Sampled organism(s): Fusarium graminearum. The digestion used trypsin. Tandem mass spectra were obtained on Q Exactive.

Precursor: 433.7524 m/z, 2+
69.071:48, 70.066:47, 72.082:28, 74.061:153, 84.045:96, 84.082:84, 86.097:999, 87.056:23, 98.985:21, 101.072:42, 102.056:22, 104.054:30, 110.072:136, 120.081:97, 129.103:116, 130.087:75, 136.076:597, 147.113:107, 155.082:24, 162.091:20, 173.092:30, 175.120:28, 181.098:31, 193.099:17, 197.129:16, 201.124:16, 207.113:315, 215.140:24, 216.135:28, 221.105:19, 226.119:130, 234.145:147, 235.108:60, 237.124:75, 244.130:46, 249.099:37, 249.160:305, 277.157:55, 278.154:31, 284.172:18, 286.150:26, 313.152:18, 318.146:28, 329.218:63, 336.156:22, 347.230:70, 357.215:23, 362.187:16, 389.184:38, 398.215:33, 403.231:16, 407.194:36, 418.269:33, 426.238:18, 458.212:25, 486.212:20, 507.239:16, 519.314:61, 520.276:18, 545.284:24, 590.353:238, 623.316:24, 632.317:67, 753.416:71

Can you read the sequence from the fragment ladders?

Precursor (2+) at m/z 433.7524: neutral mass 865.490 Da.

y series, C-terminal end first, starting from the mass of water plus a proton (19.018):
y1 147.113: +128.095 = K
y2 234.145: +87.032 = S
y3 347.230: +113.085 = L/I
y4 418.269: +71.039 = A
y5 519.314: +101.045 = T
y6 590.353: +71.039 = A
y7 753.416: +163.063 = Y
Last y ion to whole peptide (MH+): 113.08 = L/I

b series, reading in from the N-terminus, initial value a proton (1.007):
b2 277.157: +276.150 = possibly L/I + Y (order not shown)
b? 520.276: +243.119 = possibly D + K, or G + W, or R + S (order not shown)
From the final b ion to the whole peptide (MH+ minus water): 328.21 = residues left unassigned

The matching peptide is IYATAISK; 865.491 Da is its calculated mass. The ladders do not distinguish L from I.

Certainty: 0.99
Peak assignments: 147.113 is y1, 234.145 is y2, 347.230 is y3, 418.269 is y4, 519.314 is y5, 590.353 is y6, 753.416 is y7, 277.157 is b2, 520.276 is b5, 129.103 is y1-H2O, 130.087 is y1-NH3, 216.135 is y2-H2O, 329.218 is y3-H2O, 201.124 is y4-NH3 2+, 249.160 is a2, 155.082 is internal AT-H2O, 173.092 is internal AT, 207.113 is internal YA-CO, 226.119 is internal ATA-H2O, 235.108 is internal YA, 244.130 is internal ATA, 318.146 is internal YAT-H2O, 336.156 is internal YAT, 357.215 is internal ATAI, 407.194 is internal YATA, 74.061 is imm T, 84.082 is imm K-NH3, 86.097 is imm L/I, 136.076 is imm Y